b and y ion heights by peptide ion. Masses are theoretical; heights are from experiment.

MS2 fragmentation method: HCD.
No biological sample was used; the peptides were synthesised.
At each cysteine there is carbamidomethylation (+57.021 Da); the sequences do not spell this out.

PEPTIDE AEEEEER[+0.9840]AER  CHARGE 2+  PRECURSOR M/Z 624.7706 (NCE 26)
175.119   380 "y1" / 201.087   1000 "b2" / 304.162   310 "y2" /
330.130   350 "b3" / 375.199   460 "y3" / 459.172   110 "b4" /
524.731   220 "y8 2+" / 532.284   330 "y4" / 661.326   350 "y5" /
790.369   640 "y6" / 919.412   500 "y7" / 1048.454   530 "y8"

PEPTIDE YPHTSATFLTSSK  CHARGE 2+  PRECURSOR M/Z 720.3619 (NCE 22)
261.123   10 "b2" / 398.182   30 "b3" / 590.304   1000 "y11 2+" /
638.830   60 "y12 2+" / 941.494   30 "y9" / 1042.542   40 "y10" /
1179.600   30 "y11"

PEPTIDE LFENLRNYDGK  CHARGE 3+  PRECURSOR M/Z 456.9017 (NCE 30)
147.113   90 "y1" / 204.134   510 "y2" / 261.160   60 "b2" /
319.161   50 "y3" / 433.230   20 "y7 2+" / 482.225   30 "y4" /
490.251   140 "y8 2+" / 554.773   690 "y9 2+" / 596.267   30 "y5" /
628.307   1000 "y10 2+" / 752.369   30 "y6" / 865.453   30 "y7" /
979.496   70 "y8" / 1108.538   20 "y9"

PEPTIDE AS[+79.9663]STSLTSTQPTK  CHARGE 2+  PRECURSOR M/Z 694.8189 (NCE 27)
147.113   70 "y1" / 239.043   30 "b2" / 248.160   30 "y2" /
345.213   610 "y3" / 427.122   10 "b4" / 473.272   80 "y4" /
574.320   120 "y5" / 661.352   490 "y6" / 762.399   1000 "y7" /
875.483   350 "y8" / 962.515   400 "y9" / 1063.563   160 "y10" /
1150.595   60 "y11"

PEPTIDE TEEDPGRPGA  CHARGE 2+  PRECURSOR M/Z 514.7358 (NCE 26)
231.098   730 "b2" / 244.129   150 "y3" / 277.656   150 "y6 2+" /
360.140   130 "b3" / 399.691   20 "y8 2+" / 457.252   40 "y5" /
464.212   20 "y9 2+" / 475.167   160 "b4" / 554.305   1000 "y6" /
669.331   320 "y7" / 785.342   120 "b7" / 798.374   750 "y8" /
927.417   40 "y9"

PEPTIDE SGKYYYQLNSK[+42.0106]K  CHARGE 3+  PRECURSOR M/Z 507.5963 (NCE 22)
145.061   20 "b2" / 147.113   40 "y1" / 259.650   40 "y4 2+" /
273.156   40 "b3" / 300.145   10 "b5 2+" / 316.192   180 "y5 2+" /
317.218   40 "y2" / 380.222   90 "y6 2+" / 381.676   160 "b6 2+" /
404.250   210 "y3" / 436.219   20 "b4" / 445.706   780 "b7 2+" /
461.753   50 "y7 2+" / 502.248   460 "b8 2+" / 518.293   1000 "y4" /
559.269   40 "b9 2+" / 599.282   330 "b5" / 631.377   940 "y5" /
688.864   40 "y10 2+" / 717.375   50 "y11 2+" / 759.436   210 "y6" /
762.346   360 "b6" / 890.404   410 "b7" / 1003.488   40 "b8"

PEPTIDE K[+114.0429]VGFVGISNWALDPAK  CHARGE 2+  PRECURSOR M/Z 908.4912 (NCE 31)
147.113   140 "y1" / 218.150   60 "y2" / 315.203   770 "y3" /
342.214   460 "b2" / 399.235   160 "b3" / 430.230   250 "y4" /
543.314   110 "y5" / 546.303   270 "b4" / 614.351   170 "y6" /
645.372   390 "b5" / 702.393   80 "b6" / 800.430   120 "y7" /
815.477   160 "b7" / 914.473   140 "y8" / 1001.505   440 "y9" /
1114.589   160 "y10" / 1171.611   990 "y11" / 1270.679   520 "y12" /
1417.747   140 "y13" / 1474.769   1000 "y14" / 1501.780   80 "b13" /
1573.837   160 "y15"

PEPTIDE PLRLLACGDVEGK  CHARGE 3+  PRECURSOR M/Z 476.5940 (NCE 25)
147.113   80 "y1" / 204.134   470 "y2" / 211.144   40 "b2" /
240.668   50 "b4 2+" / 297.210   360 "b5 2+" / 302.650   40 "y6 2+" /
332.729   420 "b6 2+" / 333.177   140 "y3" / 367.245   130 "b3" /
382.666   430 "y7 2+" / 412.744   260 "b7 2+" / 418.184   60 "y8 2+" /
432.245   280 "y4" / 441.255   40 "b8 2+" / 474.726   10 "y9 2+" /
480.329   100 "b4" / 498.768   500 "b9 2+" / 547.272   160 "y5" /
548.303   120 "b10 2+" / 593.413   350 "b5" / 604.294   1000 "y6" /
609.319   450 "y11 2+" / 612.824   160 "b11 2+" / 641.335   40 "b12 2+" /
664.450   590 "b6" / 665.861   910 "y12 2+" / 764.324   610 "y7" /
824.481   50 "b7" / 835.361   310 "y8" / 881.503   10 "b8" /
948.445   10 "y9" / 996.530   140 "b9" / 1095.598   30 "b10"

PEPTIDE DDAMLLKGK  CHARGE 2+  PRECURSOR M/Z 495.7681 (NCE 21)
147.113   60 "y1" / 204.134   290 "y2" / 231.061   590 "b2" /
302.098   930 "b3" / 332.229   250 "y3" / 380.741   1000 "y7 2+" /
433.139   370 "b4" / 438.255   600 "y8 2+" / 445.313   560 "y4" /
546.223   290 "b5" / 558.397   910 "y5" / 659.307   170 "b6" /
689.438   760 "y6" / 760.475   510 "y7" / 844.423   50 "b8"

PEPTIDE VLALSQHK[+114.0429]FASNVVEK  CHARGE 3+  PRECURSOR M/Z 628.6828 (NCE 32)
147.113   120 "y1" / 213.160   420 "b2" / 276.155   150 "y2" /
284.197   150 "b3" / 375.224   140 "y3" / 474.292   20 "y4" /
568.309   30 "y9 2+" / 588.335   30 "y5" / 636.838   190 "y10 2+" /
675.367   90 "y6" / 700.868   20 "y11 2+" / 705.878   20 "b12 2+" /
744.384   340 "y12 2+" / 746.404   100 "y7" / 755.412   20 "b13 2+" /
800.926   310 "y13 2+" / 836.444   1000 "y14 2+" / 892.986   300 "y15 2+" /
893.473   410 "y8" / 1135.611   90 "y9" / 1272.670   70 "y10"

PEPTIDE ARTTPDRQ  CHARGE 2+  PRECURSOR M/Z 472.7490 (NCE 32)
147.076   380 "y1" / 228.146   180 "b2" / 303.178   740 "y2" /
399.714   840 "b7 2+" / 430.241   370 "b4" / 515.257   550 "y4" /
616.305   250 "y5" / 642.321   1000 "b6" / 717.353   860 "y6"

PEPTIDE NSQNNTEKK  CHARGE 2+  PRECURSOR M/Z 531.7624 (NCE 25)
147.113   420 "y1" / 202.082   290 "b2" / 275.208   460 "y2" /
330.141   140 "b3" / 431.225   200 "y7 2+" / 474.741   1000 "y8 2+" /
505.298   60 "y4" / 619.341   140 "y5" / 733.384   510 "y6" /
788.317   210 "b7" / 861.442   470 "y7" / 916.412   50 "b8"

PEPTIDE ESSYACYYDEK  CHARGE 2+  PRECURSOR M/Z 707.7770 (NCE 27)
147.113   60 "y1" / 217.082   110 "b2" / 276.155   170 "y2" /
304.114   70 "b3" / 391.182   220 "y3" / 439.173   80 "y6 2+" /
467.177   20 "b4" / 474.692   40 "y7 2+" / 538.214   30 "b5" /
554.246   270 "y4" / 556.224   80 "y8 2+" / 599.740   40 "y9 2+" /
643.256   10 "y10 2+" / 717.309   420 "y5" / 861.308   20 "b7" /
877.340   820 "y6" / 948.377   1000 "y7" / 1111.440   210 "y8" /
1198.472   240 "y9" / 1285.504   30 "y10"

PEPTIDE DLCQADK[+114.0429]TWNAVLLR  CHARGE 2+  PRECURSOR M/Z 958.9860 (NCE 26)
175.119   290 "y1" / 229.118   70 "b2" / 288.203   270 "y2" /
389.149   310 "b3" / 401.287   730 "y3" / 500.355   320 "y4" /
517.208   170 "b4" / 571.393   250 "y5" / 588.245   330 "b5" /
685.436   440 "y6" / 703.272   160 "b6" / 764.915   210 "y12 2+" /
844.930   1000 "y13 2+" / 871.515   620 "y7" / 901.473   230 "y14 2+" /
945.409   250 "b7" / 972.562   870 "y8" / 1046.457   200 "b8" /
1214.700   370 "y9" / 1232.536   100 "b9" / 1329.727   690 "y10" /
1346.579   80 "b10" / 1400.765   580 "y11" / 1417.616   70 "b11" /
1516.685   190 "b12" / 1528.823   200 "y12" / 1629.769   80 "b13" /
1742.853   50 "b14"